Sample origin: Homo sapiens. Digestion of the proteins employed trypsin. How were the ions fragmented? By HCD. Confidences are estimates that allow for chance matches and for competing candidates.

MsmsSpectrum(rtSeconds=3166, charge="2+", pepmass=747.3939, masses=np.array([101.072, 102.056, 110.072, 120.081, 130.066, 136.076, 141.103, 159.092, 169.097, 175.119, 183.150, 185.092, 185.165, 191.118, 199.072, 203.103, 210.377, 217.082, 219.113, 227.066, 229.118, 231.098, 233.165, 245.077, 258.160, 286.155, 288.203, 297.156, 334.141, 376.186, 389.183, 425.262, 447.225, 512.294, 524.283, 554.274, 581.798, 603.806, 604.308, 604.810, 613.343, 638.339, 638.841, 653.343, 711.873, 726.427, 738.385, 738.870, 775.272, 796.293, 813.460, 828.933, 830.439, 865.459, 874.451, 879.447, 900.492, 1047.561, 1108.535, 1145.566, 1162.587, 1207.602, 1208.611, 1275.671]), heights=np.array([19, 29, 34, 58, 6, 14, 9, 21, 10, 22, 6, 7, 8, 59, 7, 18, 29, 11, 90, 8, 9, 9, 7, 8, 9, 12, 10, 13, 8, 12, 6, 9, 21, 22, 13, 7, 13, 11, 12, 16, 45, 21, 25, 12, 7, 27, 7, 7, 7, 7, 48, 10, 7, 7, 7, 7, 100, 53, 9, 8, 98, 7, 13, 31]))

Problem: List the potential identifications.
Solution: AFIDFSSLTSHLR (almost certain, 99%)

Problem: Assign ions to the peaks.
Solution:
175.119,y1
288.203,y2
425.262,y3
512.294,y4
613.343,y5
726.427,y6
813.460,y7
900.492,y8
1047.561,y9
524.283,y9++
1162.587,y10
581.798,y10++
1275.671,y11
638.339,y11++
711.873,y12++
219.113,b2
447.225,b4
1145.566,y10-NH3
191.118,a2
738.385,prec-H2O++
229.118,ID internal
376.186,FID internal
110.072,imm(H)
120.081,imm(F)
638.841,y11++ isotope

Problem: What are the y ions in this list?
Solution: y1, y2, y3, y4, y5, y6, y7, y8, y9, y10, y11 and y12.